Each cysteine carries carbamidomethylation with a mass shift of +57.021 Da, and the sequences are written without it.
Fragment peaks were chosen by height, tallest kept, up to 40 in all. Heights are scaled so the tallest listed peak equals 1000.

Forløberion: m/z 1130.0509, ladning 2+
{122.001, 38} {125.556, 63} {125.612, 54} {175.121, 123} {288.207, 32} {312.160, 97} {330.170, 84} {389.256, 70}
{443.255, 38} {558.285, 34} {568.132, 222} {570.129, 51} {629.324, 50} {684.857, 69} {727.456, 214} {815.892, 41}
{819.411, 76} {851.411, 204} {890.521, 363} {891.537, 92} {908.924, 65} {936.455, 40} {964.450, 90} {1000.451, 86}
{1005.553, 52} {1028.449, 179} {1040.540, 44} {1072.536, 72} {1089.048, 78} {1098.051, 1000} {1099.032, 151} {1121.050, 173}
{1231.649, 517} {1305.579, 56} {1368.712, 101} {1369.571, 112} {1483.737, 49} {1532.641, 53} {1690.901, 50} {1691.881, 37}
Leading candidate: DTLLDAM(ox)DHPEDYPQLTIR
Assignment confidence: 0.99
Competing matches: nothing close
Monoisotopic mass: 2258.0525 Da; Mass error: +15.4 ppm; Backbone bonds with an ion: 14 of 18; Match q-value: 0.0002; Neutral mass: 2258.087 Da
Fragment matches: y1 (175.12), y2 (288.21), b3-H2O (312.16), b3 (330.17), y3 (389.26), b4 (443.26), b5 (558.29), b6 (629.32), y11^2 (684.86), y6 (727.46), y13^2 (815.89), y14-CH4SO^2 (819.41), y14^2 (851.41), y7 (890.52), y15^2 (908.92), b9-CH4SO (964.45), a9 (1000.45), y8 (1005.55), b9 (1028.45), y18-CH4SO^2 (1040.54), y18^2 (1072.54), prec-CH4SO^2 (1098.05), prec-H2O^2 (1121.05), y10 (1231.65), b12-CH4SO (1305.58), y11 (1368.71), b12 (1369.57), y12 (1483.74), b13 (1532.64)

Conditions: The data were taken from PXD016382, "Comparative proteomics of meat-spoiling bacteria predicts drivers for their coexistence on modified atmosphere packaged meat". Sample details: material: bacterial cells; medium: meat simulation medium; time: exponential growth phase. Protein cleavage by trypsin. Spectra were recorded on Q Exactive HF-X using HCD fragmentation.